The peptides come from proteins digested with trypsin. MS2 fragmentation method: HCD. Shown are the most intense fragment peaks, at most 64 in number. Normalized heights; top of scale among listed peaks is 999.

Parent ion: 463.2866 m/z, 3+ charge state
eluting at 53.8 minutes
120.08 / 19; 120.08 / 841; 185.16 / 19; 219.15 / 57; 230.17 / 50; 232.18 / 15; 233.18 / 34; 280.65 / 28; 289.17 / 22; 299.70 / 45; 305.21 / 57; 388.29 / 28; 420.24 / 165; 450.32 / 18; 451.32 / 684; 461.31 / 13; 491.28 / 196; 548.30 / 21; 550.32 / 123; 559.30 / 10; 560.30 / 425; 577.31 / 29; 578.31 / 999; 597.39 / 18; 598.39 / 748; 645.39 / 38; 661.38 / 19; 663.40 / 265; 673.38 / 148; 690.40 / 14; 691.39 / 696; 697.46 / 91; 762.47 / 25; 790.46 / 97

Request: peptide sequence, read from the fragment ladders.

Precursor: m/z 463.2866; charge: 3+; neutral mass: 1386.838 Da.

For the y series, read from the C-terminus and start from water plus a proton (19.018):
y1 451.32: +432.30 = K(+304.21)
y2 598.39: +147.07 = F
y3 697.46: +99.07 = V
Gap from the last y ion to MH+: 690.39 = residues left unassigned

b ions, from the N-terminus, starting at a proton (1.007):
b1 420.24: +419.23 = D with the terminal +304.21
b2 491.28: +71.04 = A
b3 578.31: +87.03 = S
b4 691.39: +113.08 = L/I
b5 790.46: +99.07 = V
From the last b ion to the whole peptide (MH+ - H2O): 579.37 = possibly F + K(+304.21) (order not shown)

The peptide in the match is [+304.2071]-DASLVFK[+304.2071], at 1386.837 Da by calculation. The steps do not tell L from I, so the letters chosen there are not shown by the ladders.

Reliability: 99%
Peaks accounted for: 578.31 (b3), 120.08 (imm(F)), 598.39 (y2), 691.39 (b4), 451.32 (y1), 560.30 (b3-H2O), 663.40 (a4), 491.28 (b2), 420.24 (b1), 673.38 (b4-H2O), 550.32 (a3), 790.46 (b5), 697.46 (y3), 305.21 (tag ion), 299.70 (y2²⁺), 762.47 (a5)